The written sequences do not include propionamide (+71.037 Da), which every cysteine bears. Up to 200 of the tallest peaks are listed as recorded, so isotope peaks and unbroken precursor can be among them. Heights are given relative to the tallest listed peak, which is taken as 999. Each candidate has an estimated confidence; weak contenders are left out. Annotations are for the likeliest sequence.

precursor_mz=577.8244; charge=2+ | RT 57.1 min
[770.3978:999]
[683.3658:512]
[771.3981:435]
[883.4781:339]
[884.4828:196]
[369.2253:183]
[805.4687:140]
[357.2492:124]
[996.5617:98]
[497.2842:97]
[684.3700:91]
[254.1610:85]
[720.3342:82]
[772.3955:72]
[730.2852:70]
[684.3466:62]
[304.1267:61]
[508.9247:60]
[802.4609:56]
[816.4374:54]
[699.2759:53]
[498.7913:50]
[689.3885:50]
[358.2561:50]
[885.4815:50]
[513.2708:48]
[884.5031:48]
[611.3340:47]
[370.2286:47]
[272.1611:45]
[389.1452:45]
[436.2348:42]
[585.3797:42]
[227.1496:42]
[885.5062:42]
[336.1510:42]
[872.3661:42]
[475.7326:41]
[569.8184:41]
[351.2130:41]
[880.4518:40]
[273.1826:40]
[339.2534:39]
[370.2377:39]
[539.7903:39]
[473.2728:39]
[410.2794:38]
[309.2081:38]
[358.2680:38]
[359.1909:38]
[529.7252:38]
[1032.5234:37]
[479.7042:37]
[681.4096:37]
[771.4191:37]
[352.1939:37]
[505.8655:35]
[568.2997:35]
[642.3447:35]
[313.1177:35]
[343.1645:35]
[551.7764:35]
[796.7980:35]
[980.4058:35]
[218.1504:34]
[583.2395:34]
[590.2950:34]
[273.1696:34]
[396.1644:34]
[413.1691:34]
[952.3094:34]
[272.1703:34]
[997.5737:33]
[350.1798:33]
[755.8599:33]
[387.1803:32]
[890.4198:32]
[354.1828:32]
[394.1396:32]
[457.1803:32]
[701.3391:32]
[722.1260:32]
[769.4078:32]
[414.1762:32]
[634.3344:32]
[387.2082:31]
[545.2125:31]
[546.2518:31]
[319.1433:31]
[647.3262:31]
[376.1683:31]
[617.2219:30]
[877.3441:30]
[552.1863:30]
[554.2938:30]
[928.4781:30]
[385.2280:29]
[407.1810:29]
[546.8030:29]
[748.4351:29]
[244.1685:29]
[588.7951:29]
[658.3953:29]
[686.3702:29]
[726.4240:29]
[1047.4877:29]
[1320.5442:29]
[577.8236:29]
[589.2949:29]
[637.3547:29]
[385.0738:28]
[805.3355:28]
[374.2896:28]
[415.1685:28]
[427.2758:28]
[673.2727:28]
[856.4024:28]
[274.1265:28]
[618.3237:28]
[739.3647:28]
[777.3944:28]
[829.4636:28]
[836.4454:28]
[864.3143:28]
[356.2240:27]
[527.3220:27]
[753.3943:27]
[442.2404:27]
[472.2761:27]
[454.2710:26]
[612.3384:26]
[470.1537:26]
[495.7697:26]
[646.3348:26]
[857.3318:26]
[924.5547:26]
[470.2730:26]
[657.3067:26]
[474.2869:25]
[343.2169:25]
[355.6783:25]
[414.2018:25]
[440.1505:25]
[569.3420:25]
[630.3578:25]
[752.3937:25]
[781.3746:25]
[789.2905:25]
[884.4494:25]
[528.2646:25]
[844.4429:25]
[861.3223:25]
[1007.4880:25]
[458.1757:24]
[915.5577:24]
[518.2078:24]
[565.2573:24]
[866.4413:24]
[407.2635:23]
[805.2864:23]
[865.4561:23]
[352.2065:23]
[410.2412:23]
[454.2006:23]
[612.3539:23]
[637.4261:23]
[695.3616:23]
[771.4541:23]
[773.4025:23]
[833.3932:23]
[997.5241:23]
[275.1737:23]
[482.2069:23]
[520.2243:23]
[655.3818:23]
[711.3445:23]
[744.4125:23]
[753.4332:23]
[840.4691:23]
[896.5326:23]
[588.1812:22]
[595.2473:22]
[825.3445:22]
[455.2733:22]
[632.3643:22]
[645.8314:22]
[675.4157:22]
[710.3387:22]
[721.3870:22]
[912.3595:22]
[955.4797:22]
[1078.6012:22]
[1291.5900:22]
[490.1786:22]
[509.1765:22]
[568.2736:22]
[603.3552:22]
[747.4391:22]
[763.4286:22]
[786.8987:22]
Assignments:
ion	m/z
y2 +PR	272.1703
y3 +P	369.2253
y4 +Q	497.2842
y5 +W	683.3658
y6 +S	770.3978
y7²⁺ +I	442.2404
y8 +L	996.5617
y8²⁺	498.7913
b3 +SAL	272.1611
b5 +IS	472.2761
b8 +WQP	883.4781
y2-H2O	254.1610
y3-H2O	351.2130
y3-NH3	352.1939
y6-H2O	752.3937
b5-H2O	454.2710
b8-H2O	865.4561
b8-NH3	866.4413
a3	244.1685
prec²⁺	577.8236
y3 isotope	370.2286
y5 isotope	684.3700
y6 isotope	771.3981
y6 2nd isotope	772.3955
y6 3rd isotope	773.4025
b8 isotope	884.4828
b8 2nd isotope	885.4815
y8 isotope	997.5737
Plausible peptides:
  SALISWQPPR (99%)
Elemental formula: C53H83N15O14
Theoretical neutral mass: 1153.6244 Da
Mass error: +8.5 ppm

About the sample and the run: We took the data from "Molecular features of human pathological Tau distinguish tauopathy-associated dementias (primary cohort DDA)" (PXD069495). The sample originates from Homo sapiens. Digestion protease: trypsin. Instrument of acquisition: timsTOF Pro.